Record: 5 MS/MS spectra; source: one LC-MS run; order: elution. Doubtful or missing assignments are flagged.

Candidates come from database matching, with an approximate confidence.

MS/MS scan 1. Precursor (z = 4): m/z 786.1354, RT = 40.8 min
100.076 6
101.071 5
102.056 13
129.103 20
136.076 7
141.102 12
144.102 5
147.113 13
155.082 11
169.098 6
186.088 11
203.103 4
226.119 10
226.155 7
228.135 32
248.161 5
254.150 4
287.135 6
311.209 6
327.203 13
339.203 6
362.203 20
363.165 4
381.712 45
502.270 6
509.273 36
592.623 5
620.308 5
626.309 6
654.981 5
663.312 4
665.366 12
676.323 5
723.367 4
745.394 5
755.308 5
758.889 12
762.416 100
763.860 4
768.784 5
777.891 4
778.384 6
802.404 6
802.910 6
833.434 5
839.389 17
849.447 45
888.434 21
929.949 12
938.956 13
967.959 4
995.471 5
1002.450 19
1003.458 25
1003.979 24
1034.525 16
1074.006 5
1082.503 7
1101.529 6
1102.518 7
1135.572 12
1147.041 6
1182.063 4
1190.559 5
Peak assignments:
101.071 immonium Q
102.056 immonium E
129.103 y1-H2O
141.102 a2
147.113 y1
155.082 internal PG
169.098 b2
186.088 internal GQ
203.103 internal TT
226.119 b3
226.155 internal PK
248.161 y2
254.150 internal PGV
287.135 internal TGQ
311.209 a4
339.203 b4
362.203 y3
363.165 internal FNT
381.712 y7++
502.270 b10++
509.273 y4
592.623 b18+++
626.309 b19+++
665.366 y6
745.394 y7-NH3
758.889 b15++
762.416 y7
778.384 b8
802.404 b16++
802.910 b16++ isotope
849.447 y8
888.434 b18++
929.949 b19-H2O++
938.956 b19++
1034.525 y10
1074.006 b22-NH3++
1082.503 b22++
1135.572 y11
1182.063 y23++
Sequence: APGLSSQHPKPDTTVSGDTETGQSPGVFNTK as its M+1 isotope, probability 90%
Modified residues: none
Formula: C133H210N38O50
Taxon: Homo sapiens

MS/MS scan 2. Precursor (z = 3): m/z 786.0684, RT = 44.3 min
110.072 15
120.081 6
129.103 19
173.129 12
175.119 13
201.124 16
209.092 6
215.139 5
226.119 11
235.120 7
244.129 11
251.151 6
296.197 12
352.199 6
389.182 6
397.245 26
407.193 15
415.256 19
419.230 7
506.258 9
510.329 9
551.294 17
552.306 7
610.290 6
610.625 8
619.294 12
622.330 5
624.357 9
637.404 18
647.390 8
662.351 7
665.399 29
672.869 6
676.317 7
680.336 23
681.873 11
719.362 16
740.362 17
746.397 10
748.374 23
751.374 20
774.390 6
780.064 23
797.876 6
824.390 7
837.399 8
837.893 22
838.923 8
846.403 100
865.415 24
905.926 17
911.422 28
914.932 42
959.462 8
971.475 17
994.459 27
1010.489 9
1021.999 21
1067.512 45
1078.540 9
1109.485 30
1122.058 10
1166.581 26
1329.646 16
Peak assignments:
110.072 immonium H
120.081 immonium F
173.129 a2
175.119 y1
201.124 b2
215.139 internal LT
235.120 internal HP
251.151 internal LH
296.197 b3-H2O
352.199 internal TLH
397.245 b4-H2O
415.256 b4
510.329 b5-H2O
551.294 y4
610.290 y10-H2O++
619.294 y10++
624.357 b11++
637.404 a6
647.390 b6-H2O
665.399 b6
672.869 b12-H2O++
676.317 y11++
680.336 y5
681.873 b12++
719.362 y18+++
740.362 y12++
746.397 b13++
748.374 y19+++
751.374 y6
780.064 parent-H2O+++
797.876 y13++
837.399 y14-H2O++
837.893 y14-NH3++
846.403 y14++
865.415 y7
905.926 y15-H2O++
914.932 y15++
971.475 y16++
994.459 y8
1021.999 y17++
1078.540 y18++
1109.485 y9
1122.058 y19++
Sequence: LSLTLHPDKNKDENAETQFR, probability 99%
Modified residues: none
Formula: C101H162N30O35
Mass error: +0.6 ppm
Taxon: Homo sapiens
Probable co-eluting peptide: DKYVGVSSDSVGGFR/2 at m/z 786.89, with b2 244.129, b3 407.193, b4 506.258, y6 622.330, b6 662.351, y8 824.390, y9 911.422, y10 1010.489, y11 1067.512, y12 1166.581, y13 1329.646

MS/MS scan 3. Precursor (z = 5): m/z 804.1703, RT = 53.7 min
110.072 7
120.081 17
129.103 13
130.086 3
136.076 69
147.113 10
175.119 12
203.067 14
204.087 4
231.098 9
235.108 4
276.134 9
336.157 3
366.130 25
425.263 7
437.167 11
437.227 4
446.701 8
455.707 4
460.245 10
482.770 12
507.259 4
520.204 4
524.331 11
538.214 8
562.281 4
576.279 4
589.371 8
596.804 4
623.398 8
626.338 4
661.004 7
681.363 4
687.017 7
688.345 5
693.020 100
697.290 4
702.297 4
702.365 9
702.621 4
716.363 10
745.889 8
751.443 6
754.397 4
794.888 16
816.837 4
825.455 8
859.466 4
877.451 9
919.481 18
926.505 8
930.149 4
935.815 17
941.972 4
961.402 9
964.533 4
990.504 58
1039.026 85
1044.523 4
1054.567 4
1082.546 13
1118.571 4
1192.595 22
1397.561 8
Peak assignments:
110.072 immonium H
120.081 immonium F
136.076 immonium Y
175.119 y1
203.067 b2
235.108 internal YA
276.134 internal GFA
336.157 internal YAT
366.130 b3
425.263 y3
437.167 b4
520.204 b5-H2O
524.331 y4
538.214 b5
623.398 y5
693.020 y19+++
825.455 y7
877.451 y16++
926.505 y8
941.972 y17++
990.504 y18++
1039.026 y19++
1054.567 y9
1082.546 y20++
1397.561 b13
Sequence: SDYATYTNSN[Deamidated]HAAPSSNASPPEGFASHSLQTSDVVIHR, probability 45%; SDYATYTN[Deamidated]SNHAAPSSNASPPEGFASHSLQTSDVVIHR, probability 45%
Same sequence; the site is what is uncertain.
Taxon: Homo sapiens

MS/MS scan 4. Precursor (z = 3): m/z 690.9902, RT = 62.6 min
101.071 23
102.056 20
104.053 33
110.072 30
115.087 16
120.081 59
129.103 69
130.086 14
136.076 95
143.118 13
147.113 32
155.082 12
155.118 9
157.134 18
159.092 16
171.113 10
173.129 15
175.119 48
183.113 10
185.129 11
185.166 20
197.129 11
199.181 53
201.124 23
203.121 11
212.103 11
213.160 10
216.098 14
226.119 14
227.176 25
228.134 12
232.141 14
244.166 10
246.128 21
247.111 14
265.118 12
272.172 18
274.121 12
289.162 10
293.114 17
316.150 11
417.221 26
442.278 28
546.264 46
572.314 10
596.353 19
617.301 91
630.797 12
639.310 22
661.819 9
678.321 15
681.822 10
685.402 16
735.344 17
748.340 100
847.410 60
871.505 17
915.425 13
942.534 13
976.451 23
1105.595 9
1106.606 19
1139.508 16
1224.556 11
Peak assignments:
101.071 immonium Q
102.056 immonium E
104.053 immonium M
136.076 immonium Y
173.129 internal LS-CO
175.119 y1
183.113 internal LS-H2O
199.181 a2
201.124 internal LS
227.176 b2
265.118 internal Q[Deamidated]Y-CO
289.162 y2
293.114 internal Q[Deamidated]Y
316.150 internal LSD
417.221 y3
546.264 y4
617.301 y5
748.340 y6
847.410 y7
915.425 b8-NH3
976.451 y8
1139.508 y9
1224.556 b10
Sequence: ILSDMRSQ[Deamidated]YEVMAEQNR, probability 90%; ILSDMR[Deamidated]SQYEVMAEQNR, probability 5%
Same sequence; the site is what is uncertain.
Modified residues: deamidation on Q8
Formula: C85H139N25O31S2
Mass error: -1.1 ppm
Taxon: Homo sapiens

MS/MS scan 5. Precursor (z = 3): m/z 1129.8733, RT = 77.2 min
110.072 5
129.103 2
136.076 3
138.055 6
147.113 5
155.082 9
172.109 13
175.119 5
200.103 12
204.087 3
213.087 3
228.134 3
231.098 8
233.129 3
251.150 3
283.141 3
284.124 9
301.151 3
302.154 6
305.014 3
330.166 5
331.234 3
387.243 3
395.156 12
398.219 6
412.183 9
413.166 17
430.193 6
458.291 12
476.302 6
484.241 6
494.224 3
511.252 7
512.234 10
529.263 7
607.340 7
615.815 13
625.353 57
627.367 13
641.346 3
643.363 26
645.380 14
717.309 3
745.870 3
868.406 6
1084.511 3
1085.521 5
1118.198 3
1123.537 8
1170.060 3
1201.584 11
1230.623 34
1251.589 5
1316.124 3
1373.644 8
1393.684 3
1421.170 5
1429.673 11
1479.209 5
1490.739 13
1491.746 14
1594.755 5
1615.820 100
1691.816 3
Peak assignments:
110.072 immonium H
129.103 y1-H2O
136.076 immonium Y
147.113 y1
172.109 a2
200.103 b2
283.141 b3-H2O
284.124 b3-NH3
301.151 b3
330.166 internal TEV
331.234 y3
412.183 b4-H2O
413.166 b4-NH3
430.193 b4
511.252 b5-H2O
512.234 b5-NH3
529.263 b5
615.815 y11++
745.870 y13++
868.406 b8-NH3
1123.537 parent-H2O+++
1170.060 y20++
1230.623 y11
1251.589 y21++
1316.124 y22++
1393.684 y12
1421.170 y24-NH3++
1429.673 y24++
1479.209 y25++
1490.739 y13
1491.746 y13 isotope
1691.816 y15
Sequence: QATEVLNEYFYSHLSNPYPSEEAKEELAK as its M+1 isotope, probability 85%
Modified residues: none
Formula: C152H224N36O52
Taxon: Homo sapiens

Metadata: The sample comes from Homo sapiens. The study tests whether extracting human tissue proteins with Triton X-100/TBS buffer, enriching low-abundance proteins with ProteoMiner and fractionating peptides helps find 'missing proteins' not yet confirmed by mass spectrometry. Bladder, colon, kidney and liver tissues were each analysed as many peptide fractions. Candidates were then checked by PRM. Conditions of this sample: material: kidney tissue; method: LC-MS/MS, Q Exactive HF. Proteins were proteolysed with trypsin. Fragmentation was done with HCD.